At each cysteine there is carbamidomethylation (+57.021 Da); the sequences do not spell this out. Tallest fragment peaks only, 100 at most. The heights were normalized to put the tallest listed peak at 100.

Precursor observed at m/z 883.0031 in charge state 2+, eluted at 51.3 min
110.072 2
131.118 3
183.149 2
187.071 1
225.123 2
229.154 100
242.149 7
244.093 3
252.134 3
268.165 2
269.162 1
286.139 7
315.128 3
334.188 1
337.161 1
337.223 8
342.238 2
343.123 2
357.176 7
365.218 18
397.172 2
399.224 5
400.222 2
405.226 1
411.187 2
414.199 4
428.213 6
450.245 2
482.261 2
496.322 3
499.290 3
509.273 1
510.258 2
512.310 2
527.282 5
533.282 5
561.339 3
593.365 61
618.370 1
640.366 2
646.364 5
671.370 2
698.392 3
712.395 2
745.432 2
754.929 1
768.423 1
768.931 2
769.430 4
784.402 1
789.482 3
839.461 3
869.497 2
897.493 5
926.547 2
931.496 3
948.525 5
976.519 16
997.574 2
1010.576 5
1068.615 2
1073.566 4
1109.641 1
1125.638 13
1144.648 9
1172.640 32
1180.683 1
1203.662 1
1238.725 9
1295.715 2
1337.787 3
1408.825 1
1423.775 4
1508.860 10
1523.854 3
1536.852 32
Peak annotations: 229.154: y2 +PL, 342.238: y3 +L, 593.365: y6 +PPG, 789.482: y8 +PV, 926.547: y9 +H, 997.574: y10 +A, 499.290: y10 2+, 1068.615: y11 +A, 1125.638: y12 +G, 1238.725: y13 +L, 1337.787: y14 +V, 1408.825: y15 +A, 1523.854: y16 +D, 242.149: b2 +LQ, 357.176: b3 +D, 428.213: b4 +A, 527.282: b5 +V, 640.366: b6 +L, 768.423: b8 +GA, 839.461: b9 +A, 976.519: b10 +H, 1073.566: b11 +P, 1172.640: b12 +V, 1423.775: b15 +PPG, 1536.852: b16 +L, 768.931: b16 2+, 225.123: b2-NH3, 411.187: b4-NH3, 509.273: b5-H2O, 510.258: b5-NH3, 948.525: a10, 1144.648: a12, 1508.860: a16, 187.071: internal DA, 244.093: internal QD, 252.134: internal PPG, 268.165: internal PGL, 286.139: internal DAV, 315.128: internal QDA, 334.188: internal HPV, 337.161: internal GAAH, 365.218: internal PPGL, 399.224: internal DAVL, 405.226: internal AHPV, 414.199: internal QDAV, 561.339: internal PVPPGL, 110.072: imm. H, 769.430: b16 2+ isotope
Likeliest peptide: LQDAVLGAAHPVPPGLPL (prob. 0.99)
Modifications: none
Elemental formula: C82H133N21O22
Calculated monoisotopic mass: 1763.9934 Da
Explained intensity: 86%
Bond coverage: 13 of 17
Neutral mass: 1763.992 Da

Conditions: Source organism: Homo sapiens. Precursor fragmentation: HCD.